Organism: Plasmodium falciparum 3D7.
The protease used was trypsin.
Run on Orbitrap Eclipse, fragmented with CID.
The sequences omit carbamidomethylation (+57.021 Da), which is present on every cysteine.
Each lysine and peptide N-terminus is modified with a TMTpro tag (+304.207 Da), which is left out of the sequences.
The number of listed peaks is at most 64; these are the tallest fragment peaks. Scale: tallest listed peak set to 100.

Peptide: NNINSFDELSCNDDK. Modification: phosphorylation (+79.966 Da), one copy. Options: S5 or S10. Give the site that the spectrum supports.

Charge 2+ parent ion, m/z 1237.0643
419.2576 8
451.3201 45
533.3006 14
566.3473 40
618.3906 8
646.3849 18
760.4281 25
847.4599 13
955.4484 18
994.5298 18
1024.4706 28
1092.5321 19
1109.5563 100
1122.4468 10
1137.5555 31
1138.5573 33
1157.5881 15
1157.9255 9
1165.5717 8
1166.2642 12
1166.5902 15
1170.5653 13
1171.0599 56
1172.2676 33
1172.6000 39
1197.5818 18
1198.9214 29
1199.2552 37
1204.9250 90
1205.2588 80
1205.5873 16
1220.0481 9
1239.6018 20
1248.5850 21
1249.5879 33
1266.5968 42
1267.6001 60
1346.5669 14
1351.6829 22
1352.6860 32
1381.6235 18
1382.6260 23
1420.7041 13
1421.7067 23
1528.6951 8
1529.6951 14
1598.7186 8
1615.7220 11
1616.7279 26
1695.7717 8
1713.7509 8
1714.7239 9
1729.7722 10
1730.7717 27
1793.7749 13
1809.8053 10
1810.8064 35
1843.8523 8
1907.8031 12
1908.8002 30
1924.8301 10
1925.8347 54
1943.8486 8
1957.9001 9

It is S10, and not S5, that fits b6 at 994.5298, b7 at 1109.5563 and b9 at 1351.6829. The position is S10, as in NNINSFDELS[Phospho]CNDDK.

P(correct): 99%
Peak assignments: b1 at 419.2576, y1 at 451.3201, b2 at 533.3006, y2 at 566.3473, a3 at 618.3906, b3 at 646.3849, b4 at 760.4281, b5 at 847.4599, y5 at 955.4484, b6 at 994.5298, y6-H3PO4 at 1024.4706, b7-NH3 at 1092.5321, b7 at 1109.5563, y6 at 1122.4468, y7-H3PO4 at 1137.5555, y7-H3PO4 13C at 1138.5573, y8-H3PO4 at 1266.5968, y8-H3PO4 13C at 1267.6001, y8-H2O at 1346.5669, b9 at 1351.6829, b9 13C at 1352.6860, y9-H3PO4 at 1381.6235, y9-H3PO4 13C at 1382.6260, b10-H3PO4 at 1420.7041, b10-H3PO4 13C at 1421.7067, y10-H3PO4 at 1528.6951, y10-H3PO4 13C at 1529.6951, y11-H3PO4 at 1615.7220, y12-H3PO4 at 1729.7722, b13-H3PO4 at 1809.8053, b14-H3PO4 at 1924.8301